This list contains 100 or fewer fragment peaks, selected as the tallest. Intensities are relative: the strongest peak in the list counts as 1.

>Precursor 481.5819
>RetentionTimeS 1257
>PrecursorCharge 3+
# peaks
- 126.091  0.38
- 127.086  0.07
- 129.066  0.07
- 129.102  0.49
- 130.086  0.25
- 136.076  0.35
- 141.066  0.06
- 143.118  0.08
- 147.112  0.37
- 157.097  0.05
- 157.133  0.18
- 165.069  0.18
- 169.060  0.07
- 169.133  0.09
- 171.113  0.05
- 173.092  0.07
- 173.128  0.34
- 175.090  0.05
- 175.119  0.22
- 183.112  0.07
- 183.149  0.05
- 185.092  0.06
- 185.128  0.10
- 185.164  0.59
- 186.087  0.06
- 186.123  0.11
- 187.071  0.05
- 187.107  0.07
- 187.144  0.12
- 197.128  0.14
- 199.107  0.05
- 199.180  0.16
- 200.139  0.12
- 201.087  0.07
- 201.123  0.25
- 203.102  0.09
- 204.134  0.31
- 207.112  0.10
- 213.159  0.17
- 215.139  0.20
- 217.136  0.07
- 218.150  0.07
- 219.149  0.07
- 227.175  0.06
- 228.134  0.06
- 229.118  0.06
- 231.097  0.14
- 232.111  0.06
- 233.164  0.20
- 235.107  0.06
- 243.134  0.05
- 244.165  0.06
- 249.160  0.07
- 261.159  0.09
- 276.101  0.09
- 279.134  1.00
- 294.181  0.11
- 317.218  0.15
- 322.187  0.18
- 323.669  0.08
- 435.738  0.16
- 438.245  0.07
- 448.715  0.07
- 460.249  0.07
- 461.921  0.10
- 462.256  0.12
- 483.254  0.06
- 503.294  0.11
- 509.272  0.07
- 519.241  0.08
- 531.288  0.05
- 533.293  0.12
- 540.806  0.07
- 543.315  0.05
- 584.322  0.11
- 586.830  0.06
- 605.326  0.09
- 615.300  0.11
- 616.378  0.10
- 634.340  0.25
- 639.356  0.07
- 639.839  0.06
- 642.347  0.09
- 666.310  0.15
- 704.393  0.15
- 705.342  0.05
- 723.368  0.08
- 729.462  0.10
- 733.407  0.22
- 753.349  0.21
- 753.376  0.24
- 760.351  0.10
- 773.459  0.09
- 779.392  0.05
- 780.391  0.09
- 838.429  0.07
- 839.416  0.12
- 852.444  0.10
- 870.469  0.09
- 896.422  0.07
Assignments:
129.102: y1-H2O
147.112: y1
204.134: y2
130.086: y1-NH3
634.340: y6
733.407: y7
435.738: y8^2
317.218: y3
533.293: y5
186.123: y2-H2O
584.322: y11^2
870.469: y8
276.101: b2
460.249: prec-CH4SO^3
540.806: y10^2
187.107: y2-NH3
509.272: b5-CH4SO
639.839: y12-NH3^2
Top hit: M[Oxidation]QSPIHVTSEIGK
Match probability: 99%
Calculated monoisotopic mass: 1441.7235 Da
Explained intensity: 23%
Backbone bonds with an ion: 9 of 12

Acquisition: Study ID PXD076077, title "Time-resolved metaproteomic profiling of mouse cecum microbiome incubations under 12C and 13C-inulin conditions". enzyme=trypsin. Fragmentation: HCD; instrument: Orbitrap Fusion.